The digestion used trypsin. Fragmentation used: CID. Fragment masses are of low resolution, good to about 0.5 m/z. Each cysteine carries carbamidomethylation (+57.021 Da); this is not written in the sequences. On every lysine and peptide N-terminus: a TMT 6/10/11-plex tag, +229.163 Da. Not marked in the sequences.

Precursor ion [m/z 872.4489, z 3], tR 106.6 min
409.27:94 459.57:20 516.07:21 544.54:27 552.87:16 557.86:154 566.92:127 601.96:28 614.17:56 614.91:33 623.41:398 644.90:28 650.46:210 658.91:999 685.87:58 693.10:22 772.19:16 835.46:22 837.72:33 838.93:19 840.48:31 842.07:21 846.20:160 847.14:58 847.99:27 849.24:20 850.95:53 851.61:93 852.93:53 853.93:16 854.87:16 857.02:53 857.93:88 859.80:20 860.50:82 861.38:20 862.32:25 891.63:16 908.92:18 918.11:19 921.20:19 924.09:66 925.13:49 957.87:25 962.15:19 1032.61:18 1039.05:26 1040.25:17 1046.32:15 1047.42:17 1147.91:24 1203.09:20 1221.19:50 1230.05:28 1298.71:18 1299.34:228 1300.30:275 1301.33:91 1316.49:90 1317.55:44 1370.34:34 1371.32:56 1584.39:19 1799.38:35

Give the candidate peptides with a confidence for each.
KDDTLTLAPYDACWNAFR
Estimated probability: 0.99
Also possible: none

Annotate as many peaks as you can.
409.27: b3++; 459.57: b4++; 516.07: b5++; 557.86: b6-H2O++; 566.92: b6++; 623.41: b7++; 650.46: y10++; 658.91: b8++; 685.87: y11++; 693.10: y5+; 846.20: b11++; 849.24: y14++; 852.93: y6+; 853.93: y6+ isotope; 924.09: y7+; 925.13: y7+ isotope; 1039.05: y8+; 1040.25: y8+ isotope; 1221.19: b17++; 1299.34: y10+; 1316.49: b8+; 1317.55: b8+ isotope; 1370.34: y11+; 1584.39: y13+

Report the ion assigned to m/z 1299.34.
mz=1299.34; ion=y10+; description=the last 10 residues (PYDACWNAFR), charge 1+

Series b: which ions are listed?
b3, b4, b5, b6, b7, b8, b11 and b17.

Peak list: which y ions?
y5, y6, y7, y8, y10, y11, y13 and y14.